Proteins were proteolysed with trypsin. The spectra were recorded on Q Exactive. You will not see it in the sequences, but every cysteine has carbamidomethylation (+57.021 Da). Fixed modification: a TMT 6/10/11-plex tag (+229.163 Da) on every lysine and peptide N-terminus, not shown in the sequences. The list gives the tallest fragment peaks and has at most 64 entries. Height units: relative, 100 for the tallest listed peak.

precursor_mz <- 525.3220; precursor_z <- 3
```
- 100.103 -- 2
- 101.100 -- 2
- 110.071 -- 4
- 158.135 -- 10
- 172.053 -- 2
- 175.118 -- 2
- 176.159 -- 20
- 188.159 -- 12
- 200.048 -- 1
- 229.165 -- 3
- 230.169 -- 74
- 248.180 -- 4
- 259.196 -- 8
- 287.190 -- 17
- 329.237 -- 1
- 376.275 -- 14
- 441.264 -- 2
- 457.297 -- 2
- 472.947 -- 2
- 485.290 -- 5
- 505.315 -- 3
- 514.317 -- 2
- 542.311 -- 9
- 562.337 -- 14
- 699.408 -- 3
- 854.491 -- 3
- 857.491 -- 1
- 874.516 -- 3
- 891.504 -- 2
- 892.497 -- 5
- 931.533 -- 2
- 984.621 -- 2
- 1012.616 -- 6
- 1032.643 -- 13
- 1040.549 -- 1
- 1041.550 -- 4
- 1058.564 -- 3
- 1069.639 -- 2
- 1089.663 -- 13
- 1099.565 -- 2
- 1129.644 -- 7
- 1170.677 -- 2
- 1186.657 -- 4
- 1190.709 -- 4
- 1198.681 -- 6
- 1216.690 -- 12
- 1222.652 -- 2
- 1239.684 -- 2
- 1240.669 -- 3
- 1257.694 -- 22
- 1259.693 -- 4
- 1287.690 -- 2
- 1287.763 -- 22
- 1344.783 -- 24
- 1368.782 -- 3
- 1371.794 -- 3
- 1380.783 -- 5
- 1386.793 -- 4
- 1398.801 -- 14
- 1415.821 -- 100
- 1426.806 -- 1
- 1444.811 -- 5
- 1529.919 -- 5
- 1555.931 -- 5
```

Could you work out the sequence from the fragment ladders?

The precursor ion at m/z 525.3220 carries charge 3+, so its neutral mass is 1572.944 Da.

The y series is read from the C-terminus and starts from water plus a proton (19.018):
y1 376.275: +357.257 = K(+229.16)
y2 505.315: +129.040 = E
y3 562.337: +57.022 = G
y? 1032.643: +470.306 = a gap of unknown composition
y? 1089.663: +57.020 = G
y? 1190.709: +101.046 = T
y? 1287.763: +97.054 = P
From the last y ion up to MH+: 286.19 = G with the terminal +229.16

From the N-terminus, the b series, with one proton (1.007) as its origin:
b1 287.190: +286.183 = G with the terminal +229.16
b3 485.290: +198.100 = maybe P + T; order not shown
b4 542.311: +57.021 = G
b? 1012.616: +470.305 = a gap of unknown composition
b? 1069.639: +57.023 = G
b? 1198.681: +129.042 = E
Difference between MH+ less water and the last b ion: 357.26 = K(+229.16)

Combined: GPTG(470.305 Da)GEK. These steps give only the mass of each gap.

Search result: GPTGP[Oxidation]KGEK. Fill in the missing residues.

470.305 Da is P[Oxidation]K[TMT6plex], whose residues add up to 470.306.
Calculated mass 1572.944 Da; observed 1572.944 Da.

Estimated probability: 90%
What each peak is:
376.275  y1
505.315  y2
562.337  y3
1032.643  y5
1089.663  y6
1190.709  y7
1287.763  y8
287.190  b1
485.290  b3
542.311  b4
1012.616  b6
1069.639  b7
1198.681  b8
259.196  a1
457.297  a3
514.317  a4
984.621  a6
1170.677  a8
230.169  tag ion